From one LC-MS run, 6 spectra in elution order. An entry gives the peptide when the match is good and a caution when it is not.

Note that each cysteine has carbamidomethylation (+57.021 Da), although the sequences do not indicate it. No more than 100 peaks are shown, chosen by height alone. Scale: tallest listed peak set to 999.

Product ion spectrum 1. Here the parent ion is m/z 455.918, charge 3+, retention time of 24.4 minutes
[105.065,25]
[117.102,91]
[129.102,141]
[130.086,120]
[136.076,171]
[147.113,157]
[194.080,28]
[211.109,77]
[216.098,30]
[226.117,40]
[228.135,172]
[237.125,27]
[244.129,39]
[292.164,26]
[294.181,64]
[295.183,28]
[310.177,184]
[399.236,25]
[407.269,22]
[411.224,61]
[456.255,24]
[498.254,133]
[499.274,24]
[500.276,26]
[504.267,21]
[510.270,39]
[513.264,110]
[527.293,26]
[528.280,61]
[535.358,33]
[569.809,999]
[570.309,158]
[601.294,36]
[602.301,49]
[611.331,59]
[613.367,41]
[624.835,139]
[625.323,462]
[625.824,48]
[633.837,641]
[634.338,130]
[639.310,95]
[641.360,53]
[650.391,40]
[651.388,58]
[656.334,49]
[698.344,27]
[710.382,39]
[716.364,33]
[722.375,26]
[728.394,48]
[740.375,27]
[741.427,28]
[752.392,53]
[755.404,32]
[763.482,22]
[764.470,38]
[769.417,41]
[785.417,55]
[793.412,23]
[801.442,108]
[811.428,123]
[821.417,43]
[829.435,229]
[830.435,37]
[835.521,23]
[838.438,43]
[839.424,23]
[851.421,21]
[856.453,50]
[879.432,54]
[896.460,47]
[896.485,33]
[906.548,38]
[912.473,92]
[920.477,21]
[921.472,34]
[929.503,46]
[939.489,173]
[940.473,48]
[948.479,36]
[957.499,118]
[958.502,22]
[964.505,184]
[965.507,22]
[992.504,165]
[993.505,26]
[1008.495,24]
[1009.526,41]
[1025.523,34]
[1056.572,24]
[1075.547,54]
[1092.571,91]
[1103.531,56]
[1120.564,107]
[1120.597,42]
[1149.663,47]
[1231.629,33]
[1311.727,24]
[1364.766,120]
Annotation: 129.10 -> y(1)-H2O | 130.09 -> y(1)-NH3 | 136.08 -> immonium Y | 147.11 -> y(1) | 211.11 -> b(2)-NH3 | 228.14 -> b(2) | 292.16 -> y(2)-H2O | 310.18 -> y(2) | 399.24 -> int(LER) | 411.22 -> y(3) | 498.25 -> y(4) | 504.27 -> y(8)-H2O(2+) | 513.26 -> y(8)(2+) | 527.29 -> int(QLER) | 528.28 -> int(LERE) | 569.81 -> y(9)(2+) | 570.31 -> y(9)(2+) 13C | 611.33 -> y(5) | 624.84 -> y(10)-H2O(2+) | 625.32 -> y(10)-NH3(2+) | 625.82 -> y(10)-NH3(2+) 13C | 633.84 -> y(10)(2+) | 634.34 -> y(10)(2+) 13C | 722.38 -> y(6)-H2O | 740.38 -> y(6) | 755.40 -> b(6) | 896.49 -> y(7) | 1008.50 -> y(8)-NH3 | 1025.52 -> y(8) | 1056.57 -> b(9) | 1120.60 -> y(9)-H2O
Proposed peptide: VQLEREISTYK (prob. 0.99)
Monoisotopic mass: 1364.7300 Da
Explained intensity: 54%
Bond coverage: 10 of 10

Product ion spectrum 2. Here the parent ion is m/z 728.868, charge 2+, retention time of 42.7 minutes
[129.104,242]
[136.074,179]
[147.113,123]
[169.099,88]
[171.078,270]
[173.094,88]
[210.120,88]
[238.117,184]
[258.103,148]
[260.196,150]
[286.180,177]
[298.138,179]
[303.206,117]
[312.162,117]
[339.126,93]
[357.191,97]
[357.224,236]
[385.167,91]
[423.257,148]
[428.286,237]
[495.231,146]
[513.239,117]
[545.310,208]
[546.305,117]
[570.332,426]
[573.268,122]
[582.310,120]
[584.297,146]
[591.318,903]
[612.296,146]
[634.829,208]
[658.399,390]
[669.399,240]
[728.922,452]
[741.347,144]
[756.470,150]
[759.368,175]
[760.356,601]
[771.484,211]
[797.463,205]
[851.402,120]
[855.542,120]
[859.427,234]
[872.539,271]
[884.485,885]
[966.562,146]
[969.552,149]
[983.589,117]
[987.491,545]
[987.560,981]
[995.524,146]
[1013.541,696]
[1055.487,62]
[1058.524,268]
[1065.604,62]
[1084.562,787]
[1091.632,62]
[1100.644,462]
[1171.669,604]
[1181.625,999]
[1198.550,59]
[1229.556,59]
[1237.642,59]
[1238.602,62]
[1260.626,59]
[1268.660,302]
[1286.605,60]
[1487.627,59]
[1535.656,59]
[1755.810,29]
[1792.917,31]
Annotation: 129.10 -> y(1)-H2O | 136.07 -> immonium Y | 147.11 -> y(1) | 169.10 -> int(PA) | 171.08 -> b(2)-H2O | 260.20 -> y(2) | 298.14 -> int(PAE) | 423.26 -> y(3) | 570.33 -> y(4) | 582.31 -> y(10)-H2O(2+) | 591.32 -> y(10)(2+) | 612.30 -> int(PAESQV) | 634.83 -> y(11)(2+) | 669.40 -> y(5) | 797.46 -> y(6) | 884.49 -> y(7) | 995.52 -> y(8)-H2O | 1013.54 -> y(8) | 1084.56 -> y(9) | 1181.63 -> y(10) | 1268.66 -> y(11)
Proposed peptide: STSPAESQVFYLK (prob. 0.99)
Monoisotopic mass: 1455.7246 Da
Explained intensity: 44%
Bond coverage: 11 of 12

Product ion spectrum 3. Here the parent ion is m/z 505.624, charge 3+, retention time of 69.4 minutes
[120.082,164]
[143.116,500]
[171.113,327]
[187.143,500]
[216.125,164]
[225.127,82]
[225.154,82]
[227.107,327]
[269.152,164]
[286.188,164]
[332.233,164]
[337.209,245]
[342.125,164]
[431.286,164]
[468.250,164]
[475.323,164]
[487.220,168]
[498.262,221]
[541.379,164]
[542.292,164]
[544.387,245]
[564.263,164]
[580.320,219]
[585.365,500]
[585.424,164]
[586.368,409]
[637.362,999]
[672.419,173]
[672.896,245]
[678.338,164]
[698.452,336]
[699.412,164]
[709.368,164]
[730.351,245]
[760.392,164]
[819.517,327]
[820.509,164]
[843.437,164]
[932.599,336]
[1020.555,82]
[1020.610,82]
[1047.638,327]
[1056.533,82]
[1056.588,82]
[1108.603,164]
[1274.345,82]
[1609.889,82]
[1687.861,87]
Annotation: 120.08 -> immonium F | 143.12 -> a(2) | 171.11 -> b(2) | 332.23 -> y(3) | 468.25 -> b(5) | 544.39 -> y(5) | 580.32 -> y(10)-NH3(2+) | 637.36 -> y(11)(2+) | 672.90 -> y(12)(2+) | 678.34 -> b(7)-H2O | 730.35 -> int(PEDIFQ) | 819.52 -> y(7) | 843.44 -> b(8) | 932.60 -> y(8) | 1047.64 -> y(9)
Proposed peptide: GIAPEDIFQLVGKK (prob. 0.99)
Monoisotopic mass: 1513.8504 Da
Explained intensity: 43%
Bond coverage: 8 of 13

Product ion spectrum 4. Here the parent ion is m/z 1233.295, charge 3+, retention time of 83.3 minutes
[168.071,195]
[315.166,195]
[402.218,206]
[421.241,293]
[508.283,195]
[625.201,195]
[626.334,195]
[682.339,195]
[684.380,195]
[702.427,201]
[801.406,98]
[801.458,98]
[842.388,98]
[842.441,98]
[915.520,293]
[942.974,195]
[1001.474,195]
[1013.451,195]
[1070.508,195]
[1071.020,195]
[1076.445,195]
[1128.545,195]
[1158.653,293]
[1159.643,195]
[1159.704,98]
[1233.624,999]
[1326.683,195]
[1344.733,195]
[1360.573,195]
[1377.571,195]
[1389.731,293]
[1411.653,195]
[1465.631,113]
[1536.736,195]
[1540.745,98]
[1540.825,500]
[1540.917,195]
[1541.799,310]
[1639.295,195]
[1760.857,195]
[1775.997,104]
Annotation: 315.17 -> int(AGVS) | 508.28 -> b(5) | 682.34 -> b(7) | 702.43 -> y(7) | 915.52 -> y(9) | 1070.51 -> b(21)-H2O(2+) | 1158.65 -> y(12) | 1326.68 -> y(13)-H2O | 1344.73 -> y(13) | 1389.73 -> b(13) | 1540.83 -> y(15) | 1639.30 -> y(32)(2+)
Proposed peptide: LGIHSSSFNGYILGEHGDSSVPVWSGVNVAGVSLQK (prob. 0.90)
Monoisotopic mass: 3696.8536 Da
Explained intensity: 33%
Bond coverage: 9 of 35

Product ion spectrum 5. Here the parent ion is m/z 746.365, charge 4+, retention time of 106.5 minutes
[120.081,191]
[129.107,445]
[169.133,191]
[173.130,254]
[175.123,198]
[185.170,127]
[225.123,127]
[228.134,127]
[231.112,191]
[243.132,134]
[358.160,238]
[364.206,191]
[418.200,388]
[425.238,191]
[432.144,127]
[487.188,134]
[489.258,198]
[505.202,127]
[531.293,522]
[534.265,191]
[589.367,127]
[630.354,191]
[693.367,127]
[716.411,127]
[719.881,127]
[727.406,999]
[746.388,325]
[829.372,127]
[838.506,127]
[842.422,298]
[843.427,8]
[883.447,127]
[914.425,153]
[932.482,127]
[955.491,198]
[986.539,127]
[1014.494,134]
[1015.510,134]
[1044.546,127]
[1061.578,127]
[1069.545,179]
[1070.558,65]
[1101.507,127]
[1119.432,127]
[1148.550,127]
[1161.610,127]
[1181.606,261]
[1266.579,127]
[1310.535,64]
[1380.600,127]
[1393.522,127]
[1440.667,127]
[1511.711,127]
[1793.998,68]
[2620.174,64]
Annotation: 120.08 -> immonium F | 173.13 -> a(2) | 228.13 -> int(VAG) | 364.21 -> y(6)(2+) | 418.20 -> y(3) | 425.24 -> int(LDPV) | 531.29 -> y(4) | 630.35 -> y(5) | 727.41 -> y(6) | 842.42 -> y(7) | 843.43 -> y(7) 13C | 932.48 -> y(15)(2+) | 1119.43 -> b(11) | 1393.52 -> b(13)-H2O
Proposed peptide: TVGCVAGDEETYEVFKELLDPVIQDR (prob. 0.60) or other (prob. 0.40)

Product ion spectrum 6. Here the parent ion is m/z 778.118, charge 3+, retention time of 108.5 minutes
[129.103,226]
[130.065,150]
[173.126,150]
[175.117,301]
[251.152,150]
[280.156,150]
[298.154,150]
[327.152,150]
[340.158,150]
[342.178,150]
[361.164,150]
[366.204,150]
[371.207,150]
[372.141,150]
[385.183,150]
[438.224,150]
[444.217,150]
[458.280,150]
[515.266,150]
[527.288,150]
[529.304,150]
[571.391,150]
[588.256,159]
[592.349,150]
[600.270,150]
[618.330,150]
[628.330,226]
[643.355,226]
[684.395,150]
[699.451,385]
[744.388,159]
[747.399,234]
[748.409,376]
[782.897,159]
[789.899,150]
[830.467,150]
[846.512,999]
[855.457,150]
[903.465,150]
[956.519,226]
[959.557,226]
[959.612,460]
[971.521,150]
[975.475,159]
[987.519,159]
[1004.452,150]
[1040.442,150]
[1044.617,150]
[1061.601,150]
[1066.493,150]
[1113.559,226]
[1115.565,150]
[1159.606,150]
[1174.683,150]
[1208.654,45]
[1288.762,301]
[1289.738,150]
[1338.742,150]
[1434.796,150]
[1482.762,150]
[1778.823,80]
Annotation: 175.12 -> y(1) | 342.18 -> int(LNN) | 571.39 -> y(5) | 628.33 -> b(12)-NH3(2+) | 699.45 -> y(6) | 830.47 -> b(8) | 846.51 -> y(7) | 959.61 -> y(8) | 1044.62 -> b(10) | 1174.68 -> y(10) | 1288.76 -> y(11)
Proposed peptide: LALKEAGFTLNNTIFQLLVAR (prob. 0.90)
Monoisotopic mass: 2331.3315 Da
Explained intensity: 30%
Bond coverage: 8 of 20

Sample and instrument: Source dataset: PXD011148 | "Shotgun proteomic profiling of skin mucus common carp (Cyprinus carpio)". The sample material stems from Cyprinus carpio. The study examines how common carp skin mucus proteins change after exposure to the ciliate parasite Ichthyophthirius multifiliis. Fish were exposed by cohabitation with naturally infected gourami, and their skin mucus was sampled at 1 and 9 days post-exposure, alongside non-exposed controls (3 fish per group). Sample details: material: skin mucus; treatment: non-exposed control; group: non-exposed control. Proteins were proteolysed with trypsin. Instrument for these spectra: TripleTOF 5600.